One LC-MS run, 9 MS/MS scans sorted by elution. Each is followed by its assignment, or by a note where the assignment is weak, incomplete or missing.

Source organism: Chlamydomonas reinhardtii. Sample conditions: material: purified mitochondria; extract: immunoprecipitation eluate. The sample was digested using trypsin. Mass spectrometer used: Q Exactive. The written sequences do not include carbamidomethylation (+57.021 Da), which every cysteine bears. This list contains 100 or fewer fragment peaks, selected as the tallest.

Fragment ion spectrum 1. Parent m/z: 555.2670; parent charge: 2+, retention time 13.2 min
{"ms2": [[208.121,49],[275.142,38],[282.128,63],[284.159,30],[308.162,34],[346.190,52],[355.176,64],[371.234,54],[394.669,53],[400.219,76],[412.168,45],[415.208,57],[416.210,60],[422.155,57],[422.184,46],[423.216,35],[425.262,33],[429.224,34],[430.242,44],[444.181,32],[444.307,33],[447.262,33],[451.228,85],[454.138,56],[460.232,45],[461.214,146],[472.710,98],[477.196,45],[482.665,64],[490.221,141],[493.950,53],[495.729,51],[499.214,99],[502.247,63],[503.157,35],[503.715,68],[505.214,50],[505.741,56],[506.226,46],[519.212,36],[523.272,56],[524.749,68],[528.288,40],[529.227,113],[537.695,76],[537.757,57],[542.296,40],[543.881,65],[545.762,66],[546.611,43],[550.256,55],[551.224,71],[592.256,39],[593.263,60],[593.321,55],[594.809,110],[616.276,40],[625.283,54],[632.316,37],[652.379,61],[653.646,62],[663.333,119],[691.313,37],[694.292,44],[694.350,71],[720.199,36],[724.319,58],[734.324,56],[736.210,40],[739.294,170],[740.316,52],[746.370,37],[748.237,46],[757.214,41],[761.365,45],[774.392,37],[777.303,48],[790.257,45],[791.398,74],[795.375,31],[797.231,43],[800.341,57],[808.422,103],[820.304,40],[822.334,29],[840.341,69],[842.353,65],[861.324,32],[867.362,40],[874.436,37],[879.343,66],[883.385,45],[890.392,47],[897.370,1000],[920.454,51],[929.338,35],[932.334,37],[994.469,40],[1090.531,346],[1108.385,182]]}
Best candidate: LVGTDYN[Deamidated]GNR - 95%
Matched intensity: 24% | Cleavages seen: 5 of 9 | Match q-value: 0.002
Fragment annotation: 897.37: y8; 739.29: y6; 461.21: y4; 840.34: y7; 879.34: y8-H2O; 371.23: b4; 346.19: y3; 412.17: y7-NH3 2+; 444.18: y4-NH3; 822.33: y7-H2O

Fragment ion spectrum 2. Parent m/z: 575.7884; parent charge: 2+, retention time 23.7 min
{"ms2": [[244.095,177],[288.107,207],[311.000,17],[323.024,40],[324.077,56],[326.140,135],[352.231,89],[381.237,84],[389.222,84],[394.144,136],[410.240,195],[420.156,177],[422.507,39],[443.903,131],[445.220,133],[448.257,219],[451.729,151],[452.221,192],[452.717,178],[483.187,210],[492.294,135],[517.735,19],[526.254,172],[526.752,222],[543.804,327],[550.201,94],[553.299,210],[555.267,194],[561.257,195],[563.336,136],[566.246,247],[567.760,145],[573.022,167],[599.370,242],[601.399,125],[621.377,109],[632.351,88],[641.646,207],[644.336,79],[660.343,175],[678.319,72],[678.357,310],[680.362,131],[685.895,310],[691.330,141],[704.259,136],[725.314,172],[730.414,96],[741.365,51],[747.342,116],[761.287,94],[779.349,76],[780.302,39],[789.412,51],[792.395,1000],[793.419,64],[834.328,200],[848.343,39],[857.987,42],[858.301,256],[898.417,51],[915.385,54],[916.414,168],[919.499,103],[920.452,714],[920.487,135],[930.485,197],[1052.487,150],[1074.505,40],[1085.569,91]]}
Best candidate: VMQNN[Deamidated]AAVFR - 95%
Matched intensity: 27% | Cleavages seen: 6 of 9 | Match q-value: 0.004
Fragment annotation: 792.40: y7; 920.45: y8; 678.36: y6; 526.75: y9 2+ 13C; 452.22: y8-NH3 2+; 526.25: y9 2+; 563.34: y5; 492.29: y4; 389.22: int(AAVF); 517.74: y9-NH3 2+

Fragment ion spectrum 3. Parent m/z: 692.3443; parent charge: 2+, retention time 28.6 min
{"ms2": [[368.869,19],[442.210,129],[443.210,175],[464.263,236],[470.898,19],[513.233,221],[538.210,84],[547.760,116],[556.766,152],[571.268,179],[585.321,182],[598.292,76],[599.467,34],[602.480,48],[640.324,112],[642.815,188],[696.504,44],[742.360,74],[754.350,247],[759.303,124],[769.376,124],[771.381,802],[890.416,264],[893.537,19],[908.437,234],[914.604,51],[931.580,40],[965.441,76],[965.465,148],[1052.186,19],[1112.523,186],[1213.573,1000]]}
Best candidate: none found

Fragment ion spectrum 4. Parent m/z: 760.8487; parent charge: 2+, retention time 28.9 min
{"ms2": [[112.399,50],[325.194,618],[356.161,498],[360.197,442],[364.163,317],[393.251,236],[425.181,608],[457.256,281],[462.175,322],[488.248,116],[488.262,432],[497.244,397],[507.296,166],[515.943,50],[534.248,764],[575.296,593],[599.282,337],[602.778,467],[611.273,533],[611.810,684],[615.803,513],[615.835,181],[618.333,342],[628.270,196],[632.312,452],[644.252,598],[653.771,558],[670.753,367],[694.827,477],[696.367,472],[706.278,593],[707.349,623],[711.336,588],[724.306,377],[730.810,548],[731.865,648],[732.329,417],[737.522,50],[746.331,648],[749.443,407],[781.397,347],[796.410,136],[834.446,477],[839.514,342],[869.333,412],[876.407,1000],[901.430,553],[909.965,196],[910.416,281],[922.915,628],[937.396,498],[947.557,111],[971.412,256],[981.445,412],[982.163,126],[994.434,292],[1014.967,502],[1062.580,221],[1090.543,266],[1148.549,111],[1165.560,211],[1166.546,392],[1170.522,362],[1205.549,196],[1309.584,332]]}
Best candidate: GGPSGPSAMFGSGAGAGR - 99%
Matched intensity: 24% | Cleavages seen: 9 of 17 | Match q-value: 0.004
Fragment annotation: 575.30: y7; 611.27: b8; 356.16: b5; 694.83: y16-H2O 2+; 602.78: y14-H2O 2+; 632.31: y8; 360.20: y4; 488.26: y6; 732.33: y17 2+; 981.45: y11; 724.31: b9-H2O; 1309.58: y15; 910.42: y10; 1165.56: y13; 1205.55: y14-NH3

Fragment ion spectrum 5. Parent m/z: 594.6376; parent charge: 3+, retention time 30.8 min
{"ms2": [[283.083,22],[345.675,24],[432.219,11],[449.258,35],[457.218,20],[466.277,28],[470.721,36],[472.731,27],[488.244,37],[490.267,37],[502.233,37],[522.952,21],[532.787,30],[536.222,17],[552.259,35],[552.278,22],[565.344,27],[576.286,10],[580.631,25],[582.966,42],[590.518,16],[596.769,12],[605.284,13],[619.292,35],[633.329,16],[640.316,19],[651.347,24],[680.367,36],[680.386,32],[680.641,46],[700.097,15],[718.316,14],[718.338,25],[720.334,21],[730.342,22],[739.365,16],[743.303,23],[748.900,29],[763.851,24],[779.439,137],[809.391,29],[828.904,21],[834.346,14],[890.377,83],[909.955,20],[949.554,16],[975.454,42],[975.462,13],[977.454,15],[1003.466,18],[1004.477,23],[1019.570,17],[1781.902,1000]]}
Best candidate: GGGDRQFN[Deamidated]GLVDVYRK - 90%
Matched intensity: 22% | Cleavages seen: 7 of 15 | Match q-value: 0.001
Fragment annotation: 779.44: y6; 890.38: b9; 502.23: b10 2+; 680.37: y5; 449.26: y3-NH3; 532.79: y9 2+; 809.39: b15-H2O 2+; 466.28: y3; 565.34: y4; 457.22: int(GDRQ); 1003.47: b10; 949.55: y8; 718.32: b7; 975.46: a10

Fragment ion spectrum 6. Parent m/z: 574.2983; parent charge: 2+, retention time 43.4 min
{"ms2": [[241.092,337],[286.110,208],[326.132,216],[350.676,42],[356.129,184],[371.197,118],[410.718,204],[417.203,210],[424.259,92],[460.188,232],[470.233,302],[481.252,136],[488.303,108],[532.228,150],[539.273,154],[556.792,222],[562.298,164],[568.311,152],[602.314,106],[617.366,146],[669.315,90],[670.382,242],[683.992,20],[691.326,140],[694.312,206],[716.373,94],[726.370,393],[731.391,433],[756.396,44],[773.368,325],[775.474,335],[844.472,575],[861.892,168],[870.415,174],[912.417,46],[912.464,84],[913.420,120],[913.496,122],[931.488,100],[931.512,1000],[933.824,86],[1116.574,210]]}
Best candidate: DTSLDQLLN[Deamidated]K - 95%
Matched intensity: 34% | Cleavages seen: 6 of 9 | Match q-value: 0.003
Fragment annotation: 931.51: y8; 844.47: y7; 731.39: y6; 773.37: b7; 417.20: b4; 532.23: b5; 913.50: y8-H2O; 488.30: y4

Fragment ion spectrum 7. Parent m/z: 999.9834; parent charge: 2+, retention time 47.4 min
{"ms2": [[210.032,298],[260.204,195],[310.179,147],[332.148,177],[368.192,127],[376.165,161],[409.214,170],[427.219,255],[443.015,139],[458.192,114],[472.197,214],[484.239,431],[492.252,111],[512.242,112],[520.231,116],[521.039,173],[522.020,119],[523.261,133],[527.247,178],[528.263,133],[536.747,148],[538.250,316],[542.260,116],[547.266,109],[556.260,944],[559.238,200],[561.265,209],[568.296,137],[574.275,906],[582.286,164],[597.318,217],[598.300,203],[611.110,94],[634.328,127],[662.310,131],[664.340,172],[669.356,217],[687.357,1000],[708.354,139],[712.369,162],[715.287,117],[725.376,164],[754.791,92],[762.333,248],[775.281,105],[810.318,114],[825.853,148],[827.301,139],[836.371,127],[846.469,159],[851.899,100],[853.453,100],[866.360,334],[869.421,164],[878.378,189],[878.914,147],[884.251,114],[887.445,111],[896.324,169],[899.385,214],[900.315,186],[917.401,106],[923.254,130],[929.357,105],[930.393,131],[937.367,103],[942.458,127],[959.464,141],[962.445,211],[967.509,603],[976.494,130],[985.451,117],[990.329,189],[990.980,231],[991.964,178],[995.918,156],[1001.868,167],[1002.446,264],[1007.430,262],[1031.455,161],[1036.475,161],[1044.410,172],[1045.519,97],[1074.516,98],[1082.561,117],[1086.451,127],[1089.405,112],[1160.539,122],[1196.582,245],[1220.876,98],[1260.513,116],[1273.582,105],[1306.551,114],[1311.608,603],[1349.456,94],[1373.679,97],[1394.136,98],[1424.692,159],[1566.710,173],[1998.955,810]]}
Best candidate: ELTTEIDNN[Deamidated]IEQISSYK selected as M+1 - 65%; else ELTTEIDN[Deamidated]NIEQISSYK selected as M+1 - 25%
Fragment annotation, assuming the first: 687.36: b6; 556.26: b5-H2O; 574.28: b5; 967.51: y8; 1311.61: y11; 484.24: y4; 427.22: b4-H2O; 1196.58: y10; 332.15: int(TTE); 869.42: y15-H2O 2+; 1031.46: b9; 1424.69: y12; 310.18: y2; 708.35: y6-NH3; 458.19: int(IDNN[Deamidated]); 1273.58: b11

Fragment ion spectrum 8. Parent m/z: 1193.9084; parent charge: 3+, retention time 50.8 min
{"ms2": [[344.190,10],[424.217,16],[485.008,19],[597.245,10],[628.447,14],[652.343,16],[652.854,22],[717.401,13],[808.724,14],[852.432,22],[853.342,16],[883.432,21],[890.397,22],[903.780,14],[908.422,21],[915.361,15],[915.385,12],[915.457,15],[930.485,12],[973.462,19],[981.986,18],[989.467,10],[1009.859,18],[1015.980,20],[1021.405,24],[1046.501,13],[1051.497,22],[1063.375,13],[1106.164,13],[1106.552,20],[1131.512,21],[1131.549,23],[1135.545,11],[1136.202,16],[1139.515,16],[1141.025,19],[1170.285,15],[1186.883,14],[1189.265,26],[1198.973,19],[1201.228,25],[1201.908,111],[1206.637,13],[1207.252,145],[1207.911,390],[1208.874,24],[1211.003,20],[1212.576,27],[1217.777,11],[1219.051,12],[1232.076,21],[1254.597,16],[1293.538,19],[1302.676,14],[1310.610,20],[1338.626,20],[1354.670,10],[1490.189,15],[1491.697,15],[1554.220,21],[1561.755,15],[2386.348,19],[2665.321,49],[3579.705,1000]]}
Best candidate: SQGANPSGSEPGKLPAASQPDDDAPSTSAAASVGWLR - 90%
Matched intensity: 45% | Cleavages seen: 9 of 36 | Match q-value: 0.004
Fragment annotation: 3579.71: parent; 2665.32: y27; 1051.50: y21 2+; 908.42: y18 2+; 1310.61: b14; 1015.98: y20 2+; 1139.52: b24 2+; 1561.76: y32 2+; 1302.68: y13; 1046.50: b22 2+; 717.40: y6; 915.39: b10; 1135.55: y23 2+

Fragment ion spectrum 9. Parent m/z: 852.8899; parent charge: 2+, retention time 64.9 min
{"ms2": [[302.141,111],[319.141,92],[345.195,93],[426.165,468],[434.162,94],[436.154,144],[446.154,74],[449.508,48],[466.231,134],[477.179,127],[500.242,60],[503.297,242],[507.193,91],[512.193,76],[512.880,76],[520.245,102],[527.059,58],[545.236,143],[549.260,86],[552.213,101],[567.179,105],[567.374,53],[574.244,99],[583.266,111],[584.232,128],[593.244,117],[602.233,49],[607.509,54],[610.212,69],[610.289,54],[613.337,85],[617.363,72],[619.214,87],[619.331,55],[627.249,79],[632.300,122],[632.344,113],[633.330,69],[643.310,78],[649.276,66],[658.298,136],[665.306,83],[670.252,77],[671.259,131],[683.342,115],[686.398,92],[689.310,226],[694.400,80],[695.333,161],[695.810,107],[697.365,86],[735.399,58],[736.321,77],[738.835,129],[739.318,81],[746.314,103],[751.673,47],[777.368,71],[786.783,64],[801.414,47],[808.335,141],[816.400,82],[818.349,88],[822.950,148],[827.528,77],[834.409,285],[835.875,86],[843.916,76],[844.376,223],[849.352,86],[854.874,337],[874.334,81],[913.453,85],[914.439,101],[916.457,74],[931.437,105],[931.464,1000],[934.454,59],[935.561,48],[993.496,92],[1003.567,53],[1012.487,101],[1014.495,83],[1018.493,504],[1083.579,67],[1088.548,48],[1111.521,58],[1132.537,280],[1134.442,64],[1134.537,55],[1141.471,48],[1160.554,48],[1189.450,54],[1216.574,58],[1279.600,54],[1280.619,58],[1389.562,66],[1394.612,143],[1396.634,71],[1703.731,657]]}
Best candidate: YFDFNSPW[Oxidation]ETLNR - 75%
Fragment annotation: 931.46: y7; 1018.49: y8; 426.17: b3; 834.41: y6; 1132.54: y9; 503.30: y4; 689.31: y11-NH3 2+; 844.38: parent-NH3 2+; 1394.61: y11; 466.23: y7 2+; 632.34: y5; 914.44: y7-NH3; 913.45: y7-H2O; 816.40: y6-H2O; 643.31: int(PW[Oxidation]ETL); 670.25: b5-NH3; 1279.60: y10